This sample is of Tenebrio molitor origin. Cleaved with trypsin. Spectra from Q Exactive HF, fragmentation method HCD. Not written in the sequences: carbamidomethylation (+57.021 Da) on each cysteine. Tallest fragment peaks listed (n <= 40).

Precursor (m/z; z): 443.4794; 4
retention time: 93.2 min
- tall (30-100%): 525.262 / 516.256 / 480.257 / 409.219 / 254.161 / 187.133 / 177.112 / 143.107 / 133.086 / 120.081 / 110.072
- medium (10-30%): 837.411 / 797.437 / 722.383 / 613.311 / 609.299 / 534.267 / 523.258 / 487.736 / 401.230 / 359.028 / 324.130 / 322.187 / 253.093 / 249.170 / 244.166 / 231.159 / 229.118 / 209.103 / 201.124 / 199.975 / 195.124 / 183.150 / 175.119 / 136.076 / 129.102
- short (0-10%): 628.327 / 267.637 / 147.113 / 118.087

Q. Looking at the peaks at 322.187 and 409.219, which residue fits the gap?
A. Observed 87.032, residue mass 87.032, matched to serine (S).

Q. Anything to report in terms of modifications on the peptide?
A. No modification to report.

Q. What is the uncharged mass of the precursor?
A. 1769.888 Da = 4 × (m/z − 1.00728).

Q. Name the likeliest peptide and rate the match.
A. RPFDPLAHDLEASFR
Confidence in the match: near certain

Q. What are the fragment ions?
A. immonium H at 110.072 | immonium F at 120.081 | y1 at 175.119 | internal-DL-CO at 201.124 | internal-AH at 209.103 | internal-DL at 229.118 | internal-HD at 253.093 | b2 at 254.161 | y2 at 322.187 | internal-AHD at 324.130 | b3 at 401.230 | y3 at 409.219 | y4 at 480.257 | y8++ at 487.736 | b4 at 516.256 | y9++ at 523.258 | b9++ at 525.262 | internal-PLAHD at 534.267 | y5 at 609.299 | b5 at 613.311 | y11++ at 628.327 | y6 at 722.383 | b7 at 797.437 | y7 at 837.411

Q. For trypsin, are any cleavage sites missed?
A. Missed cleavages: none.

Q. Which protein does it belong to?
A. Selenide, water dikinase (GEV33_007079, A0A8J6HJZ6), residues 32 to 46.